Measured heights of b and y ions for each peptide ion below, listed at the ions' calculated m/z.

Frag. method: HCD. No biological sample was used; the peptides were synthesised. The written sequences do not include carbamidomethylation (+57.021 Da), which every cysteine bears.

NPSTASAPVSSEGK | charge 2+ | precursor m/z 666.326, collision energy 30
147.113	15	y1
204.134	13	y2
212.103	24	b2
299.135	10	b3
400.183	31	b4
471.220	18	b5
507.241	19	y5
558.252	10	b6
609.304	23	y13²⁺
703.362	80	y7
774.399	38	y8
861.431	100	y9
932.468	95	y10
1033.516	19	y11

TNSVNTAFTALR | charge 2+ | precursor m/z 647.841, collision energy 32
175.119	13	y1
216.098	69	b2
288.203	5	y2
303.130	37	b3
359.240	9	y3
390.224	1	y7²⁺
402.198	3	b4
447.246	1	y8²⁺
460.288	17	y4
496.780	1	y9²⁺
516.241	5	b5
540.296	1	y10²⁺
607.356	35	y5
617.289	1	b6
678.393	39	y6
688.326	1	b7
779.441	34	y7
893.484	100	y8
992.552	24	y9
1079.584	43	y10
1193.627	1	y11

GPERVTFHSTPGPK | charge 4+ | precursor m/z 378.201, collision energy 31
147.113	30	y1
155.081	24	b2
199.624	20	y4²⁺
220.616	4	b4²⁺
244.166	46	y2
270.150	8	b5²⁺
301.187	37	y3
308.828	6	b8³⁺
337.838	4	b9³⁺
362.193	21	y7²⁺
398.240	100	y4
409.560	5	y11³⁺
435.727	6	y8²⁺
440.225	6	b4
452.574	61	y12³⁺
462.738	15	b8²⁺
484.925	21	y13³⁺
499.287	13	y5
506.254	12	b9²⁺
556.778	17	b10²⁺
586.320	39	y6
723.378	6	y7
787.410	11	b7

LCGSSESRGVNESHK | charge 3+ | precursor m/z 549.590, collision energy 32
147.113	5	y1
274.122	13	b2
284.172	4	y2
331.143	1	b3
371.204	4	y3
463.744	1	y8²⁺
507.260	6	y9²⁺
571.781	2	y10²⁺
615.297	5	y11²⁺
638.783	1	b12²⁺
658.813	9	y12²⁺
682.299	1	b13²⁺
687.324	100	y13²⁺
750.828	1	b14²⁺
767.339	52	y14²⁺
770.379	1	y7
1013.512	1	y9
1033.473	1	b10

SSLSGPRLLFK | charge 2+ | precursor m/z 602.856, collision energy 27
147.113	65	y1
175.071	21	b2
288.155	13	b3
294.181	74	y2
343.185	1	b7²⁺
375.187	14	b4
387.255	1	y6²⁺
399.727	5	b8²⁺
407.265	10	y3
415.766	8	y7²⁺
432.209	2	b5
456.269	6	b9²⁺
459.282	31	y8²⁺
515.824	74	y9²⁺
520.349	4	y4
529.803	4	b10²⁺
559.340	36	y10²⁺
685.363	6	b7
773.503	28	y6
798.447	19	b8
830.525	52	y7
911.531	94	b9
917.557	100	y8
1030.641	31	y9
1058.599	78	b10
1117.673	1	y10

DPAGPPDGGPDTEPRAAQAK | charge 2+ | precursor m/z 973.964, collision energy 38
147.113	5	y1
213.087	24	b2
218.150	8	y2
284.124	14	b3
341.146	24	b4
346.208	3	y3
417.246	4	y4
438.198	12	b5
488.283	4	y5
535.251	4	b6
592.307	3	y11²⁺
620.818	2	y12²⁺
644.384	1	y6
649.328	13	y13²⁺
650.278	3	b7
706.842	5	y14²⁺
741.437	73	y7
755.368	23	y15²⁺
764.321	3	b9
803.895	100	y16²⁺
832.405	19	y17²⁺
861.374	1	b10
867.924	3	y18²⁺
870.479	7	y8
916.450	12	y19²⁺
971.527	43	y9
1086.554	3	y10
1183.607	22	y11
1240.628	13	y12
1297.650	43	y13
1412.676	11	y14
1509.729	26	y15
1606.782	4	y16
1663.803	3	y17
1734.841	1	y18

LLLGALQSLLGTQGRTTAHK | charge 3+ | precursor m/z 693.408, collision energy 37
147.113	100	y1
227.175	92	b2
284.172	26	y2
500.270	14	y9²⁺
585.323	25	y11²⁺
685.381	25	y13²⁺
749.410	36	y14²⁺
770.427	30	y7
805.952	18	y15²⁺
841.471	28	y16²⁺
869.982	30	y17²⁺
926.524	24	y18²⁺
999.533	24	y9
1056.554	69	y10
1169.639	48	y11
1369.755	18	y13

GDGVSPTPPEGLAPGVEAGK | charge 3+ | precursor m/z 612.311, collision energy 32
147.113	15	y1
173.056	8	b2
204.134	20	y2
230.077	11	b3
275.171	21	y3
329.146	4	b4
329.182	60	y7²⁺
364.701	6	y8²⁺
404.214	10	y4
416.178	3	b5
503.282	5	y5
560.304	20	y6
562.801	9	y12²⁺
611.327	10	y13²⁺
657.357	100	y7
710.378	2	y15²⁺
728.394	21	y8
841.478	3	y9
898.499	9	y10
1027.542	5	y11
1107.532	2	b12
1124.595	16	y12

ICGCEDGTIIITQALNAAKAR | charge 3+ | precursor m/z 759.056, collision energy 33
175.119	16	y1
246.156	13	y2
274.122	48	b2
331.143	8	b3
372.230	5	y7²⁺
374.251	12	y3
407.748	5	y8²⁺
445.288	17	y4
471.778	4	y9²⁺
491.174	5	b4
516.325	15	y5
522.301	22	y10²⁺
578.844	18	y11²⁺
630.368	38	y6
635.385	13	y12²⁺
691.928	14	y13²⁺
743.452	46	y7
770.962	26	y15²⁺
814.489	64	y8
828.476	22	y16²⁺
892.997	17	y17²⁺
893.313	15	b8
942.548	42	y9
973.012	13	y18²⁺
1001.523	61	y19²⁺
1006.397	19	b9
1043.596	100	y10
1081.538	9	y20²⁺
1119.481	8	b10
1156.680	65	y11
1269.764	45	y12
1382.848	11	y13

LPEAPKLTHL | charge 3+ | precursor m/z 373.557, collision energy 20
132.102	1	y1
211.144	1	b2
242.150	1	y4²⁺
269.161	1	y2
318.689	1	b6²⁺
340.187	1	b3
354.724	2	y6²⁺
370.208	1	y3
390.242	2	y7²⁺
411.224	1	b4
454.764	6	y8²⁺
483.293	1	y4
494.285	4	b9²⁺
503.290	100	y9²⁺
611.388	1	y5
636.372	1	b6
708.440	4	y6
779.477	4	y7
908.520	1	y8